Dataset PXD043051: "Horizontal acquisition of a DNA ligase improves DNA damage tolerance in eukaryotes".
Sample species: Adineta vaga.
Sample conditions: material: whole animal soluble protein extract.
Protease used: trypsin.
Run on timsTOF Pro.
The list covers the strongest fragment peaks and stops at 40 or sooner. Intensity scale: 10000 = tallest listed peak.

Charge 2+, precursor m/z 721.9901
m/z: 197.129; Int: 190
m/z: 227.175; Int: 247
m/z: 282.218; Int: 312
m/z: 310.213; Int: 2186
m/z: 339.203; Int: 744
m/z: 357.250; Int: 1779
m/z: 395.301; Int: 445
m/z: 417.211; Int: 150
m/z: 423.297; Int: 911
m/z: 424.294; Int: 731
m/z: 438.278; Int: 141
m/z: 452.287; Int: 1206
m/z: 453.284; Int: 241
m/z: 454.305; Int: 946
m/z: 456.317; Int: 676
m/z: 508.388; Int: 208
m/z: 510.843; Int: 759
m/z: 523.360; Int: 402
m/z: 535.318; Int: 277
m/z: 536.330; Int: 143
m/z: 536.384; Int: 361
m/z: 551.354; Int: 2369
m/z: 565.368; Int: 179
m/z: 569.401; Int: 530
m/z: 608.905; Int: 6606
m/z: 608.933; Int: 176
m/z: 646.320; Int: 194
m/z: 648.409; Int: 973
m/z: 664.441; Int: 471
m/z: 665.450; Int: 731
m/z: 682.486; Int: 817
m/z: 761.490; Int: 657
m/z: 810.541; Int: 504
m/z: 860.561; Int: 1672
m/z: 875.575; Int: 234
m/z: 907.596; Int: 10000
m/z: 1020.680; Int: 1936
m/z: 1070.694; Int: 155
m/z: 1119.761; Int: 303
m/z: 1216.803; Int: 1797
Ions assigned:
| m/z | ion |
|---|---|
| 357.250 | y3 +PIK |
| 456.317 | y4 +V |
| 569.401 | y5 +I |
| 682.486 | y6 +L |
| 810.541 | y7 +Q |
| 907.596 | y8 +P |
| 454.305 | y8++ |
| 1020.680 | y9 +I |
| 510.843 | y9++ |
| 1119.761 | y10 +V |
| 1216.803 | y11 +P |
| 608.905 | y11++ |
| 665.450 | y12++ +L |
| 227.175 | b2 +IL |
| 423.297 | b4 +PV |
| 536.384 | b5 +I |
| 761.490 | b7 +PQ |
| 395.301 | a4 |
| 508.388 | a5 |
| 197.129 | internal-PV |
| 310.213 | internal-LPV |
| 339.203 | internal-IPQ |
| 452.287 | internal-IPQL |
| 551.354 | internal-PQLIV |
| 648.409 | internal-PVIPQL |
Peptide call: ILPVIPQLIVPIK
Conf.: high
Modified residues: none
Monoisotopic mass: 1441.9636 Da
Precursor error: +1.4 ppm
Intensity explained: 87%
Backbone bonds with an ion: 10 of 12
Residues the ladder does not order: P11-K13